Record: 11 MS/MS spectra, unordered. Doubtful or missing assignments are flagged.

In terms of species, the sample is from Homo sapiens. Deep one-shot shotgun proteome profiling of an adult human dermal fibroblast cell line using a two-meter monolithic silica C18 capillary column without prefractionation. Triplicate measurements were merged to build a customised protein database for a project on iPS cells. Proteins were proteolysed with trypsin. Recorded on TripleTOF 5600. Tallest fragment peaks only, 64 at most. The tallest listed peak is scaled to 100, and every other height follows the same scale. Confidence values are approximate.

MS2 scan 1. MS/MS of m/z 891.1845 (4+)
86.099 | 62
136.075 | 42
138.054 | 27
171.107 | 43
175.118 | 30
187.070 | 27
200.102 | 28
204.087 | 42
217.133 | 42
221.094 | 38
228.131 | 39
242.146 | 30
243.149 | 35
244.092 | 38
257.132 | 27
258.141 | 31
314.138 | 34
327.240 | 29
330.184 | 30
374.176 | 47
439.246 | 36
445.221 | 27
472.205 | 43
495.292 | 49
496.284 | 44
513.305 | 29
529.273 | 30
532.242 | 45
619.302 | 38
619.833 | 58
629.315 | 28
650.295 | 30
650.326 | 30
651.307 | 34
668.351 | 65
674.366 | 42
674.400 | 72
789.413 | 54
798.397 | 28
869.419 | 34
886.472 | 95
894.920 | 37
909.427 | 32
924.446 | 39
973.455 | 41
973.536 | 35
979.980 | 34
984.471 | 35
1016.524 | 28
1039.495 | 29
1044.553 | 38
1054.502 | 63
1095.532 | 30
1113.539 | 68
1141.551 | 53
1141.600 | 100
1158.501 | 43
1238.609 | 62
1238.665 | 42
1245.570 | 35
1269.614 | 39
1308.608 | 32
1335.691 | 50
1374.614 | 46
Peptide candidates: {"QVVSVVQDEEVGLPFEASPESPPPASPDGVTEIR": "fairly high"}
Assigned peaks: Imm-L/I = 86.10, y1 = 175.12, b2 = 228.13, int SPE = 314.14, int VQDE = 472.21, b5-H2O = 495.29, b5-NH3 = 496.28, b5 = 513.31, int PFEAS = 532.24, y12++ = 619.83, y13++ = 668.35, y7 = 789.41, y8 = 886.47, b10-H2O = 1095.53, b10 = 1113.54, y11 = 1141.60, b12 = 1269.61, y13 = 1335.69

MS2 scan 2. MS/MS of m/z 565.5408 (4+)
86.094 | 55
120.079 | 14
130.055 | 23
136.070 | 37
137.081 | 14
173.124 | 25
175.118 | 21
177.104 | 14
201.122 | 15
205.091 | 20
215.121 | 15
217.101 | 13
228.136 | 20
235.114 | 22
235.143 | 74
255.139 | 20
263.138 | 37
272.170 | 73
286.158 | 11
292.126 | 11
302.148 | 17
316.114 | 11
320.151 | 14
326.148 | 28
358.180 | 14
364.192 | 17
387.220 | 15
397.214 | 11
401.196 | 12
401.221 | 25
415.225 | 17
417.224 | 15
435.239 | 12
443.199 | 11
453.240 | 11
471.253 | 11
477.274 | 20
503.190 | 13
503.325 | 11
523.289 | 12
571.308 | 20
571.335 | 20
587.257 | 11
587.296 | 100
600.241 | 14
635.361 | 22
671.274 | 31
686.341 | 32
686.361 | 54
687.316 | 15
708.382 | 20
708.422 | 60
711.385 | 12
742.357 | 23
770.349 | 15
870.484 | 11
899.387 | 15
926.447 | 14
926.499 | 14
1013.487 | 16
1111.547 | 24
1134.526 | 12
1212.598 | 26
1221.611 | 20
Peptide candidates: {"YVTVLLDPHSYDAVVWEPR": "fairly high"}
Assigned peaks: Imm-L/I = 86.09, y1 = 175.12, a2 = 235.14, b2 = 263.14, y2 = 272.17, b3 = 364.19, y3 = 401.22, int HSYD = 503.19, y4 = 587.30, int PHSYD = 600.24, int PHSYDA = 671.27, y5 = 686.36, y10 = 1221.61

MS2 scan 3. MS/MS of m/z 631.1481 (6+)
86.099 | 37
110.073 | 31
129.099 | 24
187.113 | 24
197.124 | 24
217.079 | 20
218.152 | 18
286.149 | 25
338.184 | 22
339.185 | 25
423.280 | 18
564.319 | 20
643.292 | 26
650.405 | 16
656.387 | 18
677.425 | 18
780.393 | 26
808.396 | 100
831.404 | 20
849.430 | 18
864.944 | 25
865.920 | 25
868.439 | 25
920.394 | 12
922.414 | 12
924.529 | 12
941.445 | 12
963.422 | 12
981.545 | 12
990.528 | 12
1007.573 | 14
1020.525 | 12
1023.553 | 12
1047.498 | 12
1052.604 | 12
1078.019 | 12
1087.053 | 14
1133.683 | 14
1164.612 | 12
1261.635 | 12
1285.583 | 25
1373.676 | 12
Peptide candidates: {"LTC[Carbamidomethyl]NDTSAALLISHIVQSEIGDFDEALDREHLAK": "low"}
Assigned peaks: Imm-L/I = 86.10, Imm-H = 110.07, y2 = 218.15, int ISH = 338.18, y14++ = 808.40, y15++ = 864.94, y8 = 981.55, b10 = 1047.50, y9 = 1052.60, y19-NH3++ = 1078.02, y10-NH3 = 1164.61

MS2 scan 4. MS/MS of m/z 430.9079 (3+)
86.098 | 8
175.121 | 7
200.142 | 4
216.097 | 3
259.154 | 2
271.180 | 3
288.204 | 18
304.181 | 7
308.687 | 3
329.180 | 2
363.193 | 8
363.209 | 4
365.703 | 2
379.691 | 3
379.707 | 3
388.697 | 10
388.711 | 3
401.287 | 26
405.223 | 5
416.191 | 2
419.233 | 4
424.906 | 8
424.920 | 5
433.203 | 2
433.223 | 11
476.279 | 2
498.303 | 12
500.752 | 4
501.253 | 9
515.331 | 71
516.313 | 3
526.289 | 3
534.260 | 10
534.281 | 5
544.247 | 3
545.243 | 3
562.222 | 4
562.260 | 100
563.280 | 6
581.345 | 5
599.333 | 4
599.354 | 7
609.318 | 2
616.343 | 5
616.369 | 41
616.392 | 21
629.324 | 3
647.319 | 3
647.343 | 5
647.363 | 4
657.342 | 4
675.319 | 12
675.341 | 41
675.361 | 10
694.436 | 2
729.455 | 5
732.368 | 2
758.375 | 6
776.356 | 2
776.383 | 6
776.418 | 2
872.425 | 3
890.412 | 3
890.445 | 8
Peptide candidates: {"RFEELTNLIR": "high"}
Assigned peaks: Imm-L/I = 86.10, y1 = 175.12, int TN = 216.10, y2-NH3 = 271.18, y2 = 288.20, b2 = 304.18, y5++ = 308.69, int LTN = 329.18, b6-H2O++ = 379.69, b6++ = 388.70, y3 = 401.29, a3 = 405.22, b3-NH3 = 416.19, precursor-H2O+++ = 424.91, b3 = 433.22, y4-NH3 = 498.30, y4 = 515.33, b4-H2O = 544.25, b4-NH3 = 545.24, b4 = 562.26, y5-NH3 = 599.35, y5 = 616.37, b5-H2O = 657.34, b5 = 675.34, y6 = 729.46, b6-H2O = 758.38, b6 = 776.38, b7-H2O = 872.43, b7 = 890.45

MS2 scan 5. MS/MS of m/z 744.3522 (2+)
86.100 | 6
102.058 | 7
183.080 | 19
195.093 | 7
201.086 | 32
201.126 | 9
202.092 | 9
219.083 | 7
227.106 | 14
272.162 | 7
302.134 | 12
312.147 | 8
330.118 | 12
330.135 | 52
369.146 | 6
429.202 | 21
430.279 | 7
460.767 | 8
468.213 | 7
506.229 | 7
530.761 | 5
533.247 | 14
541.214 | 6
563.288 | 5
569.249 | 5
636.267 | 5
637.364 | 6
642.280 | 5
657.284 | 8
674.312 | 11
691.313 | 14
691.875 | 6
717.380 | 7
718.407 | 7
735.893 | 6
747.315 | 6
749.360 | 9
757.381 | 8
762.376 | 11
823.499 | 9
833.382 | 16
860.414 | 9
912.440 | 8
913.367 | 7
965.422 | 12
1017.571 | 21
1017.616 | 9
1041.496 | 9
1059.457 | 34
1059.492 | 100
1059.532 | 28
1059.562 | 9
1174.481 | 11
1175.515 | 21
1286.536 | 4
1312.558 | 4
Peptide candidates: {"[Acetyl]-SAEVPEAASAEEQK": "fairly high"}
Assigned peaks: b2-H2O = 183.08, b2 = 201.09, a3 = 302.13, b3 = 330.14, b4 = 429.20, y4 = 533.25, y6-NH3 = 674.31, y6 = 691.31, y7 = 762.38, y10-H2O = 1041.50, y10 = 1059.49

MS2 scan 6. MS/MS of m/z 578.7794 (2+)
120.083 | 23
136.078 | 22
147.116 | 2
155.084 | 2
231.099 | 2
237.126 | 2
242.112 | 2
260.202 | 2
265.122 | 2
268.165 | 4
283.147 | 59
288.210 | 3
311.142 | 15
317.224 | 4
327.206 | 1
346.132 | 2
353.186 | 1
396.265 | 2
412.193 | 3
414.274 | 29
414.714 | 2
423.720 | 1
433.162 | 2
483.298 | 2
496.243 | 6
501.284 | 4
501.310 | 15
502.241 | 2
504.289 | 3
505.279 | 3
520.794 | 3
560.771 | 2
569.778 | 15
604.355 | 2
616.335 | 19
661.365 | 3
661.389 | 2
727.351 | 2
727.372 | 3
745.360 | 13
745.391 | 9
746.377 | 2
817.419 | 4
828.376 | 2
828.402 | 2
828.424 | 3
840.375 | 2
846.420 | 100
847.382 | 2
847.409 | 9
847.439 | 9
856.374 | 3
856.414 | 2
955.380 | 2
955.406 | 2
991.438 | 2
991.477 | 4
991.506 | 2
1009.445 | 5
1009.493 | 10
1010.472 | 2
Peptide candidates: {"FYTEDSPGLK": "high"}
Assigned peaks: Imm-F = 120.08, Imm-Y = 136.08, y1 = 147.12, int PG = 155.08, int TE = 231.10, int YT-CO = 237.13, y2 = 260.20, int YT = 265.12, a2 = 283.15, b2 = 311.14, y3 = 317.22, y4-H2O = 396.27, b3 = 412.19, y4 = 414.27, y8-H2O++ = 414.71, y8++ = 423.72, int TEDS = 433.16, y5-H2O = 483.30, y9-H2O++ = 496.24, y5 = 501.31, precursor-H2O++ = 569.78, y6 = 616.34, y7-H2O = 727.37, y7 = 745.36, y8-H2O = 828.40, y8 = 846.42, y9-H2O = 991.48, y9 = 1009.49, b9 = 1010.47

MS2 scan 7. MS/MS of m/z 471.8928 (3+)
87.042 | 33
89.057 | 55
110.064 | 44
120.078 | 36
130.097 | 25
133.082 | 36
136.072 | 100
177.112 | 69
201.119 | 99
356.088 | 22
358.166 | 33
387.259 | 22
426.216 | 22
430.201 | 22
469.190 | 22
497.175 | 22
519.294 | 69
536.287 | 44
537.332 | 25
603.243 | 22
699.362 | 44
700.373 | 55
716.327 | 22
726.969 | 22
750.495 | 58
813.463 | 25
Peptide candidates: {"DLEEDLYELFK": "low"}
Assigned peaks: Imm-F = 120.08, b3 = 358.17, b4-H2O = 469.19, y5 = 699.36

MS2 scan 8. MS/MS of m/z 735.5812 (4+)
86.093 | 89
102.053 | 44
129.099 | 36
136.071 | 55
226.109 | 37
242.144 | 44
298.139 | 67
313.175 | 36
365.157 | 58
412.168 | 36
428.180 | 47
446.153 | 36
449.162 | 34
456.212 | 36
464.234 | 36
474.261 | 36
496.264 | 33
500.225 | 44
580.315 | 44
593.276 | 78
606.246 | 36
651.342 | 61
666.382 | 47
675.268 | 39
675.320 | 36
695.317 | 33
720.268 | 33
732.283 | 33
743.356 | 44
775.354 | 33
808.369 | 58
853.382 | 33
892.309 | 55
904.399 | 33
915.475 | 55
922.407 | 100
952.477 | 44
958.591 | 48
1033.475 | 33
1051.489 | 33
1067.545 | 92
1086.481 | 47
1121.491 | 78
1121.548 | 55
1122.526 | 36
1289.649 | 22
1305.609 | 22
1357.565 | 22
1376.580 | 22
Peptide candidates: {"TEDSLEGC[Carbamidomethyl]LDC[Carbamidomethyl]LLQALAQNNTETSEK": "low"}
Assigned peaks: y4 = 464.23, y5 = 593.28, y7 = 808.37, y8-H2O = 904.40, y8 = 922.41, y10 = 1121.49, y12 = 1305.61

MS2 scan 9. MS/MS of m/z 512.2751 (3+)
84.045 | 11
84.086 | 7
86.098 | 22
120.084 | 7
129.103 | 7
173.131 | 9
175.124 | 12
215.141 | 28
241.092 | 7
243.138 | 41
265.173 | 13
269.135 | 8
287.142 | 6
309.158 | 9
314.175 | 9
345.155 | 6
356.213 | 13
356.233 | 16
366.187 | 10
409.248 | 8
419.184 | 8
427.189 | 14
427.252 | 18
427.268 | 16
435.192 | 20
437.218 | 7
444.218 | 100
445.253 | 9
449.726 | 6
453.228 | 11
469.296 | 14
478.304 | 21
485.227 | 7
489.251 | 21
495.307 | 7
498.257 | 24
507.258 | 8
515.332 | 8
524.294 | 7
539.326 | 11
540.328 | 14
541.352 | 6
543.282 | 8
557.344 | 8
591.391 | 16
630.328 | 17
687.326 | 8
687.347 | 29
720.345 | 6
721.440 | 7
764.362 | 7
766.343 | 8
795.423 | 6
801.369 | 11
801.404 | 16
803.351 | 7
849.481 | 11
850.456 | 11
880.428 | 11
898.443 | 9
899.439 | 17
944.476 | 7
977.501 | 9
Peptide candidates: {"IEILAPPNGSVPGDR": "high"}
Assigned peaks: Imm-E-H2O = 84.05, Imm-L/I = 86.10, a2 = 215.14, b2 = 243.14, int PPN = 309.16, b3 = 356.21, y4-NH3 = 427.19, y4 = 444.22, y9++ = 449.73, b4 = 469.30, y10-H2O++ = 489.25, y10++ = 498.26, b5 = 540.33, y5 = 543.28, y6 = 630.33, y7 = 687.35, y8 = 801.40, y9-H2O = 880.43, y9 = 898.44, y10-H2O = 977.50

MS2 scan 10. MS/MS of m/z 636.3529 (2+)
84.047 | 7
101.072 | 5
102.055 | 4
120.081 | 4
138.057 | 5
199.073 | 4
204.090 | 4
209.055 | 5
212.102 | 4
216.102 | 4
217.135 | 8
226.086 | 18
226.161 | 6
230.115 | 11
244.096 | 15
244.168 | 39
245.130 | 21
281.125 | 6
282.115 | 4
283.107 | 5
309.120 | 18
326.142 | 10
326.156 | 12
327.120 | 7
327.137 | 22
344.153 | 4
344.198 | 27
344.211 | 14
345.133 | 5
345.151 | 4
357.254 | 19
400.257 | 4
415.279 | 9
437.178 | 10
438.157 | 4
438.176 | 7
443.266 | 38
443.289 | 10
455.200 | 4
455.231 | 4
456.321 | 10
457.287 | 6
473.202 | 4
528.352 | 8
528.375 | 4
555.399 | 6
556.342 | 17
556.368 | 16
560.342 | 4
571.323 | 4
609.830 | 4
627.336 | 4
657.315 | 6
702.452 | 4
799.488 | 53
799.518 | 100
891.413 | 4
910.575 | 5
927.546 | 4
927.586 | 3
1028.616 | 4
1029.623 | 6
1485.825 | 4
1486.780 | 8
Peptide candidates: {"ENTQPFVVLPK": "high"}
Assigned peaks: Imm-Q = 101.07, a1 = 102.06, Imm-F = 120.08, a2 = 216.10, b2-H2O = 226.09, b2 = 244.10, y2 = 244.17, b3-H2O = 327.14, int PFV = 344.20, y3 = 357.25, y7++ = 400.26, int PFVV = 443.27, b4-H2O = 455.20, y4 = 456.32, b4 = 473.20, y5 = 555.40, precursor-H2O++ = 627.34, y6 = 702.45, y7 = 799.52, y8 = 927.59, y9 = 1028.62

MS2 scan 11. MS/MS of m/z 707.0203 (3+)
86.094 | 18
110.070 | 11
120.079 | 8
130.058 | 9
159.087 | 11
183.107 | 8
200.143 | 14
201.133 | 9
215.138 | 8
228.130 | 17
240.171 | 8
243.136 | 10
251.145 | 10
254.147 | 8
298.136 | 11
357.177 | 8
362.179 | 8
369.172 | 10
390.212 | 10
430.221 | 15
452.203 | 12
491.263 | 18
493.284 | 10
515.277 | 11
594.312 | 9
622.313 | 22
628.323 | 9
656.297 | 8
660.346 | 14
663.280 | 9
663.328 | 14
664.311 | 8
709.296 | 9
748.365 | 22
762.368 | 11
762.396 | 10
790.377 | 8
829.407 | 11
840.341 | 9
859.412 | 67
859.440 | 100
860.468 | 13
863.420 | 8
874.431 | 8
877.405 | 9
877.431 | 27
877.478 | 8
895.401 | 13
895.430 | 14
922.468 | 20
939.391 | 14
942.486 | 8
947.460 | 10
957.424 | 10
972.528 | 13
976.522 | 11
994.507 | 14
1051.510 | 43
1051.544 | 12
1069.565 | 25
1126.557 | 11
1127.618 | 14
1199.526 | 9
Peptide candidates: {"MSSKMVISEPGLNWDISPK": "fairly high"}
Assigned peaks: Imm-L/I = 86.09, y7++ = 430.22, y9++ = 515.28, b12-NH3++ = 622.31, y11++ = 628.32, y12-NH3++ = 663.33, b6 = 664.31, y7 = 859.44, y17-NH3++ = 942.49, y8 = 972.53, y18++ = 994.51